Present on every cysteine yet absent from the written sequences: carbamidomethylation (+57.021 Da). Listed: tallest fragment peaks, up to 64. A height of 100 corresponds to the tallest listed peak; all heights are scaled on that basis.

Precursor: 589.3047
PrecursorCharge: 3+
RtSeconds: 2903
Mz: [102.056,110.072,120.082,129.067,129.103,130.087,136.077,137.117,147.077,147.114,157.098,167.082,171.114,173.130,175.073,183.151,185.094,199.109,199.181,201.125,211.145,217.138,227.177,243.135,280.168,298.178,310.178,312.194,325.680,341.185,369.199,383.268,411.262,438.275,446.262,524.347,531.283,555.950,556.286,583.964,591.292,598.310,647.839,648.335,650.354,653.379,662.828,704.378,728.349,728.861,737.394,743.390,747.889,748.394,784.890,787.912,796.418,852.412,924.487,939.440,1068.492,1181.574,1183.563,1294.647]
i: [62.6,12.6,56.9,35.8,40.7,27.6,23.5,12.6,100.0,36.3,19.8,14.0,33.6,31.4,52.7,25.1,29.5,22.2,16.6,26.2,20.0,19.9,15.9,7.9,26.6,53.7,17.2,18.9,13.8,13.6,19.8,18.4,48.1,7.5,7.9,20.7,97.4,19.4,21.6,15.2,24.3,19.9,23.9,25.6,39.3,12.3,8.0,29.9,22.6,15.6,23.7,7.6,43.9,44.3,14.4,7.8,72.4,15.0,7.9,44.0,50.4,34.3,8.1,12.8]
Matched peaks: {"y1 +K": 147.11, "y2 +Y": 310.18, "y3 +K": 438.28, "y5 +PD": 650.35, "y5²⁺": 325.68, "y6 +S": 737.39, "y6²⁺": 369.20, "y7 +D": 852.41, "y8 +S": 939.44, "y9 +E": 1068.49, "y10 +I": 1181.57, "y10²⁺": 591.29, "y11 +L": 1294.65, "y11²⁺": 647.84, "y12²⁺ +L": 704.38, "y13²⁺ +S": 747.89, "y14²⁺ +P": 796.42, "y14³⁺": 531.28, "b2 +SS": 175.07, "b14²⁺": 728.86, "y1-H2O": 129.10, "y1-NH3": 130.09, "y14-NH3²⁺": 787.91, "a2": 147.08, "internal SP-CO": 157.10, "internal SP-H2O": 167.08, "internal SL-CO": 173.13, "internal SP": 185.09, "internal LL-CO": 199.18, "internal SL": 201.13, "internal LL": 227.18, "internal IE": 243.14, "internal PSL-H2O": 280.17, "internal PSL": 298.18, "internal PDK": 341.19, "internal PSLL": 411.26, "internal PSLLI": 524.35, "imm E": 102.06, "imm Y": 136.08, "y11²⁺ isotope": 648.34, "y13²⁺ isotope": 748.39}
Proposed sequence: SSPSLLIESDSPDKYK
Match confidence: 99%
Modified residues: none | Calculated monoisotopic mass: 1764.8782 Da | Precursor mass error: +8.0 ppm | Matched intensity: 75% | Source protein: FYVE, RhoGEF and PH domain-containing protein 5 (FGD5, Q6ZNL6) | Organism: Homo sapiens | Observed mass: 1764.892 Da | Order taken from the database: P12-D13

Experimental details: The sample is from Homo sapiens. Protease used: trypsin. Precursor fragmentation: HCD.